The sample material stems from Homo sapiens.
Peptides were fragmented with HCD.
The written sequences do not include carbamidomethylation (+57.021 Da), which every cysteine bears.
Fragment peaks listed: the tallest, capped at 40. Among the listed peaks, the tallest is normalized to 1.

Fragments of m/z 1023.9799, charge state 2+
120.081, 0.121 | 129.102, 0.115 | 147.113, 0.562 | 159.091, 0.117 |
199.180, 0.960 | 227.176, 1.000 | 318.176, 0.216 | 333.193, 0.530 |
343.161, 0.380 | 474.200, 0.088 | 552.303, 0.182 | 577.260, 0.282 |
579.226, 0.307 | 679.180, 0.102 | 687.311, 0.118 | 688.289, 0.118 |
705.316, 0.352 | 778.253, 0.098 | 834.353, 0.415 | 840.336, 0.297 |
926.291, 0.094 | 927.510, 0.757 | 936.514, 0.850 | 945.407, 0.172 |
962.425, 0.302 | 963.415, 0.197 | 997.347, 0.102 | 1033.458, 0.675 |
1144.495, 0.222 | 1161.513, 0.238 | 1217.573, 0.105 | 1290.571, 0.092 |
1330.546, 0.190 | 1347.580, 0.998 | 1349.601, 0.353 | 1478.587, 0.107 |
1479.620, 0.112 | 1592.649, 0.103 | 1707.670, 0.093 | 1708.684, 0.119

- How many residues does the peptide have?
  17 residues.

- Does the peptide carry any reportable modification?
  Modifications to report: none.

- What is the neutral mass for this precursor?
  2045.945 Da, where the mass equals 2 times (m/z − 1.00728).

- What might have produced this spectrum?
  LILDNMGEQAQEQEDWK [0.99]

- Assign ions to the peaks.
  147.11 = y1, 333.19 = y2, 577.26 = y4, 705.32 = y5, 834.35 = y6, 962.43 = y7, 1033.46 = y8, 1161.51 = y9, 1290.57 = y10, 1347.58 = y11, 1592.65 = y13, 1707.67 = y14, 227.18 = b2, 129.10 = y1-H2O, 687.31 = y5-H2O, 688.29 = y5-NH3, 945.41 = y7-NH3, 1144.50 = y9-NH3, 1330.55 = y11-NH3, 552.30 = b5-NH3, 199.18 = a2, 343.16 = internal LDN, 474.20 = internal LDNM, 159.09 = Imm-W, 1708.68 = y14 M+1